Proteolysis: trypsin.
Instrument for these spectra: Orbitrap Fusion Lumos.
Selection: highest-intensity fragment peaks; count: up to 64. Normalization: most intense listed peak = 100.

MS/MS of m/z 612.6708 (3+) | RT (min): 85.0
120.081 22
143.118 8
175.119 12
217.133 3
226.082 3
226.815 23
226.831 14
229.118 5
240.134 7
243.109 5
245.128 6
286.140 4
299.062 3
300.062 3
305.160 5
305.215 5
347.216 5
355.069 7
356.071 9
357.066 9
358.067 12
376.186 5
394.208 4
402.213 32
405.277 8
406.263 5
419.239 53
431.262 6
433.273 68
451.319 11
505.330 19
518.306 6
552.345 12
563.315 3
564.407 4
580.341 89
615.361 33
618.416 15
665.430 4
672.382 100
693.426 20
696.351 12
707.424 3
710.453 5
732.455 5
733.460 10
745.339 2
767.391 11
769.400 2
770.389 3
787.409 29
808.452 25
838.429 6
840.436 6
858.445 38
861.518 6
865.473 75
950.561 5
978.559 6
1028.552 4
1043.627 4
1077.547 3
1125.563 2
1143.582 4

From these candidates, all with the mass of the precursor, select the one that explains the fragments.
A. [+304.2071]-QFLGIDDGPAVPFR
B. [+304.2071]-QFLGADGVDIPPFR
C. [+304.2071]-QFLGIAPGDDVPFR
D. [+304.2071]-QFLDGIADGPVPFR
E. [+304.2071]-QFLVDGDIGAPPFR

D fits best.

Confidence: 99%
Ion assignments: {"imm(F)": 120.08, "y1": 175.12, "internal PF-CO": 217.13, "internal LD": 229.12, "internal PF": 245.13, "internal LDG": 286.14, "y2-NH3": 305.16, "tag ion": 305.22, "internal FLD": 376.19, "y7(2+)": 394.21, "y3-NH3": 402.21, "a1": 405.28, "y3": 419.24, "b1": 433.27, "y4": 518.31, "a2": 552.35, "b2-NH3": 563.32, "b2": 580.34, "y5": 615.36, "a3": 665.43, "y6": 672.38, "b3": 693.43, "y7-H2O": 769.40, "y7-NH3": 770.39, "y7": 787.41, "b4": 808.45, "y8-H2O": 840.44, "y8": 858.45, "b5": 865.47, "a6": 950.56, "b6": 978.56, "y10": 1028.55, "y11-H2O": 1125.56, "y11": 1143.58}